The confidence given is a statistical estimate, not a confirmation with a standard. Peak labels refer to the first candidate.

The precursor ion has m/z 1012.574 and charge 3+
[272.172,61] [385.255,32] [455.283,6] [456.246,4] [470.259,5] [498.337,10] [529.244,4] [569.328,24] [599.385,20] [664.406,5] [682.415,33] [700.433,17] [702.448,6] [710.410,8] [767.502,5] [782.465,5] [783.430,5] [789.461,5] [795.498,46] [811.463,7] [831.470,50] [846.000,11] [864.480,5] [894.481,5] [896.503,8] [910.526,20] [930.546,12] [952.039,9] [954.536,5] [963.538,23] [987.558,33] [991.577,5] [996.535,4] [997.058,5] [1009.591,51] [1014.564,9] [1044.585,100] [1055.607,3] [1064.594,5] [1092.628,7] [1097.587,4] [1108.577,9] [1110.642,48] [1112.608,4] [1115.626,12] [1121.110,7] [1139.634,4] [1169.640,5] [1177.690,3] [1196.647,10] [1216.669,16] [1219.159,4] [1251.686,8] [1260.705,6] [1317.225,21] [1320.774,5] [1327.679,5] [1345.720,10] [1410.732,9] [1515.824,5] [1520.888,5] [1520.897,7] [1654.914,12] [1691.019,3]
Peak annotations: 272.172 = y2+ | 385.255 = y3+ | 498.337 = y4+ | 599.385 = y5+ | 700.433 = y6+ | 831.470 = y7+ | 930.546 = y8+ | 987.558 = y9+ | 1044.585 = y10+ | 1115.626 = y11+ | 1216.669 = y12+ | 1345.720 = y13+ | 1515.824 = y15+ | 963.538 = y19++ | 1121.110 = y22++ | 456.246 = b4+ | 569.328 = b5+ | 682.415 = b6+ | 795.498 = b7+ | 910.526 = b8+ | 1009.591 = b9+ | 1110.642 = b10+ | 1320.774 = b12+ | 1520.897 = b14+ | 1691.019 = b16+ | 1327.679 = y13-H2O+ | 954.536 = y19-H2O++ | 1112.608 = y22-NH3++ | 664.406 = b6-H2O+ | 991.577 = b9-H2O+ | 1092.628 = b10-H2O+ | 767.502 = a7+ | 455.283 = internal-DLLL | 470.259 = internal-QDLL
Rank 1: VQDLLLLDVTPLSLGLETAGGVMTTLIPR
Estimated probability: 99%
PTMs: none; Chemical formula: C136H235N33O42S; Calculated mass: 3034.6988 Da; Organism: Arabidopsis thaliana

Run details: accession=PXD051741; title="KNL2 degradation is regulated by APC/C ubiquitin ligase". Sample organism: Arabidopsis thaliana. Conditions of this sample: extract: IgG bead affinity purification, in-gel tryptic digest. Peptides were generated by digestion with trypsin. Which instrument? maXis.